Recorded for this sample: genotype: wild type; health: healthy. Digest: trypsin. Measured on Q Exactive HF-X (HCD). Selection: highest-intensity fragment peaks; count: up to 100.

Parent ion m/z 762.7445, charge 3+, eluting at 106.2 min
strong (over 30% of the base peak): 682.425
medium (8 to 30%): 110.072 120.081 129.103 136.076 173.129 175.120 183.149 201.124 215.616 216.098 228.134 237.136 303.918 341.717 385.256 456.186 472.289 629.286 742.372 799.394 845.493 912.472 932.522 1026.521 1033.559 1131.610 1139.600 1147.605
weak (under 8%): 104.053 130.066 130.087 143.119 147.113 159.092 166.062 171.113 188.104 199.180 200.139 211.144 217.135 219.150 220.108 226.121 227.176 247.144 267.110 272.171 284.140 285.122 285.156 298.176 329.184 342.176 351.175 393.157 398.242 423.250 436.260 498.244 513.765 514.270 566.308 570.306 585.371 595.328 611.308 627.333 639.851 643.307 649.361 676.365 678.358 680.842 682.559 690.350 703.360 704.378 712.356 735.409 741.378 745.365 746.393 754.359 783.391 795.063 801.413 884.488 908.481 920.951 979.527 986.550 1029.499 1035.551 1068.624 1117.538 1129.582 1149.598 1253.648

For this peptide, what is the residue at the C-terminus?
Arginine (R)

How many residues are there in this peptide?
Its length is 20 residues.

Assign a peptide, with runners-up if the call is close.
VHNFMLGLNLNTSYPLSPLR, near certain, 99%

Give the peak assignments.
Imm-M = 104.053; Imm-H = 110.072; Imm-F = 120.081; Imm-Y = 136.076; internal-LG-CO = 143.119; internal-LG = 171.113; internal-LS-CO = 173.129; y1 = 175.120; internal-PL-CO = 183.149; internal-NT-CO = 188.104; internal-LS = 201.124; internal-PL = 211.144; internal-NT = 216.098; y4-NH3²⁺ = 228.134; b2 = 237.136; internal-GLN = 285.156; internal-PLS = 298.176; internal-LNT = 329.184; y6²⁺ = 341.717; internal-NLN = 342.176; b3 = 351.175; y3 = 385.256; internal-NFM = 393.157; internal-LGLN = 398.242; y7²⁺ = 423.250; y4 = 472.289; b4 = 498.244; b9²⁺ = 513.765; b9²⁺ isotope = 514.270; b10²⁺ = 570.306; y5 = 585.371; b11²⁺ = 627.333; b5 = 629.286; y6 = 682.425; b13-H2O²⁺ = 712.356; y13-H2O²⁺ = 735.409; b6 = 742.372; b7 = 799.394; y7 = 845.493; a8 = 884.488; b8 = 912.472; y8 = 932.522; b9 = 1026.521; y9 = 1033.559; b10 = 1139.600; y10 = 1147.605; b11 = 1253.648

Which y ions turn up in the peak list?
y1, y3, y4, y5, y6, y7, y8, y9 and y10.

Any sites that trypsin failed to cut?
Count: 0.

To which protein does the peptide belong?
Cytosolic phospholipase A2 (Pla2g4a, P47713), residues 489 to 508.

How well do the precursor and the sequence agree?
The error is +5.5 ppm, given a calculated m/z of 762.7403.